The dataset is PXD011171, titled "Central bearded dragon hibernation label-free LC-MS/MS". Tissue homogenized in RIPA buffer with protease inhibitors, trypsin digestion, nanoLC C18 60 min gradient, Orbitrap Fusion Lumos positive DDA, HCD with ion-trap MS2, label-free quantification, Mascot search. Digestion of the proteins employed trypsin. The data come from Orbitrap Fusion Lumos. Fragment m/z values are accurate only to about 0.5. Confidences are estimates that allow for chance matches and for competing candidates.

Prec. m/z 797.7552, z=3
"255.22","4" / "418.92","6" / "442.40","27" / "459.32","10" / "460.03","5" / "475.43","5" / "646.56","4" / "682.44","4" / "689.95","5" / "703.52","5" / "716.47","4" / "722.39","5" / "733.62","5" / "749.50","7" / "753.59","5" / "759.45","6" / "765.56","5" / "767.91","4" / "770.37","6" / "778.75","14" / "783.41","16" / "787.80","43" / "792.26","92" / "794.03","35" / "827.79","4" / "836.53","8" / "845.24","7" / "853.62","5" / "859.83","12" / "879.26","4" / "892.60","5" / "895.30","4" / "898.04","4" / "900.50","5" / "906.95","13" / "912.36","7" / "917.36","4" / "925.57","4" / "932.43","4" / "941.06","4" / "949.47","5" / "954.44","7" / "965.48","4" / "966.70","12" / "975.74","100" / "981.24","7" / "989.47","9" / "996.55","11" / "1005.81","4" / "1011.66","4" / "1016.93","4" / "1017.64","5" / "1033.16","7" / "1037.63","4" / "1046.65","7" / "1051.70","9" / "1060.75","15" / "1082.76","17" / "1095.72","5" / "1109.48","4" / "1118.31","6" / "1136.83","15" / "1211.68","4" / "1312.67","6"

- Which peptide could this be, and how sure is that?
  ARVDHGAEIITQSPGRSSVASPR
ID confidence: high

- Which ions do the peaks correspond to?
  255.22,y2-NH3
418.92,b8^2
442.40,b4
646.56,b12^2
689.95,b13^2
703.52,y7
778.75,y15^2
836.53,b8
845.24,b16^2
859.83,y8
906.95,y18^2
949.47,b9
966.70,y19-H2O^2
975.74,y19^2
996.55,y10-NH3
1033.16,y20^2
1051.70,b21-H2O^2
1060.75,b21^2
1082.76,y21^2
1109.48,b22^2

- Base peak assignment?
  The signal at m/z 975.74 corresponds to y19^2, namely the last 19 residues (HGAEIITQSPGRSSVASPR), charge 2+.

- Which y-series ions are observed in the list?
  y7, y8, y15, y18, y19, y20 and y21.